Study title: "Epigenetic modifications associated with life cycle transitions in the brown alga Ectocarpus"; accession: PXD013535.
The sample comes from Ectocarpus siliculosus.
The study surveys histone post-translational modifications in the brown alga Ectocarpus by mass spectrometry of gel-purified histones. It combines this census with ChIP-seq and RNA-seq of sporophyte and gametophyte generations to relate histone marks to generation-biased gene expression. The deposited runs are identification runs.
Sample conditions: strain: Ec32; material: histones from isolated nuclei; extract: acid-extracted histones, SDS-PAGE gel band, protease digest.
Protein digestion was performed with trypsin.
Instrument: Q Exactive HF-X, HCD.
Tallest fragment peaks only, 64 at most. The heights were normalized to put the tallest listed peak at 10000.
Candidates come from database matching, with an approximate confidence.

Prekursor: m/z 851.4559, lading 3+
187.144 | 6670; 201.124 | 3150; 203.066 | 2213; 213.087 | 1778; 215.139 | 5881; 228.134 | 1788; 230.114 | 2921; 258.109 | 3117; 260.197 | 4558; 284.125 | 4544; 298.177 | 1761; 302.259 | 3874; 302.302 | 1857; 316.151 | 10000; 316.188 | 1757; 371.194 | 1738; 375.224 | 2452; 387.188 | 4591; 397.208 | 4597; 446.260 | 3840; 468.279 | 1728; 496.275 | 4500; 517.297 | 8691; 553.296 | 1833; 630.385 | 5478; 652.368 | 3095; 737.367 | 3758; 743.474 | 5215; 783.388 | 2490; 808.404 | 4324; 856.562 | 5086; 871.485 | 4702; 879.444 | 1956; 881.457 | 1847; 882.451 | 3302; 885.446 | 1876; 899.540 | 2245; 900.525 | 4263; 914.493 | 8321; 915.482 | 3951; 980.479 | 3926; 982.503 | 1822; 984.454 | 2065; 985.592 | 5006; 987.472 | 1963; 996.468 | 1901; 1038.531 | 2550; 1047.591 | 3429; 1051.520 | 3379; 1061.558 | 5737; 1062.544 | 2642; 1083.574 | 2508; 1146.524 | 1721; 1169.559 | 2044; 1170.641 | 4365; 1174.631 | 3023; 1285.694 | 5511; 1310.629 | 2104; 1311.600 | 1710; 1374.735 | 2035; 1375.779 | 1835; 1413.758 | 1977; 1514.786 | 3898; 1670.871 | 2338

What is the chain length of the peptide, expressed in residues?
25 residues long.

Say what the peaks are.
b2 = 203.066; internal AAD = 258.109; y2 = 260.197; internal PGE = 284.125; b3 = 316.151; internal QEL = 371.194; y3 = 375.224; b4 = 387.188; internal DIAP = 397.208; y4 = 446.260; internal PGELV = 496.275; y5 = 517.297; internal PGELVG = 553.296; y6 = 630.385; y7 = 743.474; b8 = 783.388; y8 = 856.562; b9 = 882.451; y9 = 985.592; b11 = 1038.531; y21(2+) = 1083.574; y12 = 1285.694; y13 = 1413.758; y14 = 1514.786; y16 = 1670.871

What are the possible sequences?
SDIAPGELVGVTQDGQELLIAADLK, firm

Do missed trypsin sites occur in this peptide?
Zero missed sites.

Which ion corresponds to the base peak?
m/z 316.151: b3, the first 3 residues (SDI), charge 1+.

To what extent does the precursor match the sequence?
Calculation gives m/z 851.4533, hence an error of +3.0 ppm.